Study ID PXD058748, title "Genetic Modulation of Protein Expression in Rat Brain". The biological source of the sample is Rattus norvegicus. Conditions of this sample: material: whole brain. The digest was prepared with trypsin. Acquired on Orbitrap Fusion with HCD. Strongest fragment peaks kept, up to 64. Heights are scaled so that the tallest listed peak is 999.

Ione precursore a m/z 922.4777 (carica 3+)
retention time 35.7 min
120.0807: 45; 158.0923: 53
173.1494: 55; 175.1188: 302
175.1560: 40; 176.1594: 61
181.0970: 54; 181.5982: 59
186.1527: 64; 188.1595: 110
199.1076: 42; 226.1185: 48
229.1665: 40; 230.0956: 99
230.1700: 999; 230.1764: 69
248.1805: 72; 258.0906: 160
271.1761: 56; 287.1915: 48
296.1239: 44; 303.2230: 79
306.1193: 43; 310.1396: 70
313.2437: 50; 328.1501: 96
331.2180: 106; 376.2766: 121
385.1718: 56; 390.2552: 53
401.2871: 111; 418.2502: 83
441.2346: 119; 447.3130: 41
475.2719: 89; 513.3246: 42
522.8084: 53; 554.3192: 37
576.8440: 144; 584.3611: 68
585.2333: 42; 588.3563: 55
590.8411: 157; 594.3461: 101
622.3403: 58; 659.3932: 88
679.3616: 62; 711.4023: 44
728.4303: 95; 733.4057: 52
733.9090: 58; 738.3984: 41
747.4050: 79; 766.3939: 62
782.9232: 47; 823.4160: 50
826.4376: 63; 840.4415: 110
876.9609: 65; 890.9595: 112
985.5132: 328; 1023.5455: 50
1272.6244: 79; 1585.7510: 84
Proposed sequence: [TMT6plex]-TSGFGSGK[TMT6plex]PSEASEPC[Carbamidomethyl]PTELLR
ID confidence: 0.99
Could also be: -
Formula: C113[13C]8H195N29[15N]2O40S
Calculated mass: 2764.4107 Da
Precursor error: +0.2 ppm
Intensity explained: 65%
Backbone bonds with an ion: 15 of 21
Protein: Microtubule crosslinking factor 1 (Mtcl1, A0A8I6AVZ7)
Protein's organism: Rattus norvegicus
Neutral mass: 2764.411 Da
Order not fixed by the main ion series: P9-E11, P15-C16, P17-E19
Fragment annotation:
* 175.1188 = y1
* 401.2871 = y3
* 728.4303 = y6
* 985.5132 = y8
* 1272.6244 = y11
* 1585.7510 = y14
* 331.2180 = b1
* 418.2502 = b2
* 475.2719 = b3
* 622.3403 = b4
* 679.3616 = b5
* 766.3939 = b6
* 823.4160 = b7
* 590.8411 = b8++
* 747.4050 = b11++
* 782.9232 = b12++
* 826.4376 = b13++
* 890.9595 = b14++
* 158.0923 = y1-NH3
* 271.1761 = y2-NH3
* 711.4023 = y6-NH3
* 738.3984 = b11-H2O++
* 303.2230 = a1
* 390.2552 = a2
* 594.3461 = a4
* 310.1396 = int(PTE-H2O)
* 328.1501 = int(PTE)
* 385.1718 = int(PSEA)
* 441.2346 = int(PTEL)
* 554.3192 = int(PTELL)
* 585.2333 = int(PC[Carbamidomethyl]PTE)
* 120.0807 = Imm-F
* 230.1700 = whole tag